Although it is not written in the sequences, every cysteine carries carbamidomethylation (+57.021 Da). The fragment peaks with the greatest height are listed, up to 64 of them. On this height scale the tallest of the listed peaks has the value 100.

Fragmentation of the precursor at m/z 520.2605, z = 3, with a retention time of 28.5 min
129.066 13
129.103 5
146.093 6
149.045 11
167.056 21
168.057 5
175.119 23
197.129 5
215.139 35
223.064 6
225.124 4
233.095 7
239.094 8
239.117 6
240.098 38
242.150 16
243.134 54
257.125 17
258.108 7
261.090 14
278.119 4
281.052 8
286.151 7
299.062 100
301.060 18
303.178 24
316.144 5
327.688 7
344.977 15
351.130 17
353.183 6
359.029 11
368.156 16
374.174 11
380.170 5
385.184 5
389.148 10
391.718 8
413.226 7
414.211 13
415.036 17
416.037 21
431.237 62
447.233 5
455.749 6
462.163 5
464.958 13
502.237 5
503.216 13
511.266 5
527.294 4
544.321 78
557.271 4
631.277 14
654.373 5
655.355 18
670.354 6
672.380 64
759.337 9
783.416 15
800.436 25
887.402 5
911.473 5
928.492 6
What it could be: {"LQ[+0.9840]MEQQQQLQQR": "95%", "LQMEQ[+0.9840]QQQLQQR": "5%"}
These differ only in where the modification sits.
Molecular formula: C63H107N21O23S | Theoretical neutral mass: 1557.7569 Da | Precursor error: +1.7 ppm | Intensity explained: 61% | Cleavages seen: 10 of 11 | Residues the ladder does not order: L1-Q2
Ions assigned (best match):
129.066 13 ?
129.103 5 ?
146.093 6 ?
149.045 11 ?
167.056 21 ?
168.057 5 ?
175.119 23 y1
197.129 5 ?
215.139 35 a2
223.064 6 ?
225.124 4 b2-H2O
233.095 7 internal Q[+0.9840]M-CO
239.094 8 ?
239.117 6 ?
240.098 38 internal EQ-H2O
242.150 16 internal QL
243.134 54 b2
257.125 17 internal QQ
258.108 7 internal EQ
261.090 14 internal Q[+0.9840]M
278.119 4 ?
281.052 8 ?
286.151 7 y2-NH3
299.062 100 ?
301.060 18 ?
303.178 24 y2
316.144 5 ?
327.688 7 ?
344.977 15 ?
351.130 17 ?
353.183 6 ?
359.029 11 ?
368.156 16 ?
374.174 11 b3
380.170 5 ?
385.184 5 internal QQQ
389.148 10 internal MEQ
391.718 8 ?
413.226 7 y3-H2O
414.211 13 y3-NH3
415.036 17 ?
416.037 21 ?
431.237 62 y3
447.233 5 ?
455.749 6 ?
462.163 5 ?
464.958 13 ?
502.237 5 ?
503.216 13 b4
511.266 5 ?
527.294 4 y4-NH3
544.321 78 y4
557.271 4 ?
631.277 14 b5
654.373 5 ?
655.355 18 y5-NH3
670.354 6 ?
672.380 64 y5
759.337 9 b6
783.416 15 y6-NH3
800.436 25 y6
887.402 5 b7
911.473 5 y7-NH3
928.492 6 y7

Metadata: Sample organism: Homo sapiens. The peptides result from digestion with trypsin. Fragmentation method: HCD.